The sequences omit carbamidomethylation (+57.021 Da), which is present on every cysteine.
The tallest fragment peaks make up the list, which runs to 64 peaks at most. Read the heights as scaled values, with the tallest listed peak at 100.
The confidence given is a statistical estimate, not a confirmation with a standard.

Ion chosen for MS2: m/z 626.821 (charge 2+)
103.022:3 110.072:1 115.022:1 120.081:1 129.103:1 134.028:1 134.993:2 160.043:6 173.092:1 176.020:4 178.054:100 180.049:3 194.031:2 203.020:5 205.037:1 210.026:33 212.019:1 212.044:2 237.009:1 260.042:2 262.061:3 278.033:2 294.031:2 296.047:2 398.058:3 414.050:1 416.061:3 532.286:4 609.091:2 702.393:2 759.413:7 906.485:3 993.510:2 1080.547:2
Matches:
#1 ATSSFGGLGGGSVR	0.90
Chemical formula: C52H85N17O19
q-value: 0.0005
Observed mass: 1251.627 Da
Termini: one end was not made by the enzyme
Peak annotations: y6 = 532.286, y8 = 702.393, y9 = 759.413, y10 = 906.485, y11 = 993.510, y12 = 1080.547, b2 = 173.092, F immonium = 120.081

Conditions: The sample was taken from Homo sapiens. The protease used was trypsin. Run on Orbitrap Exploris 480.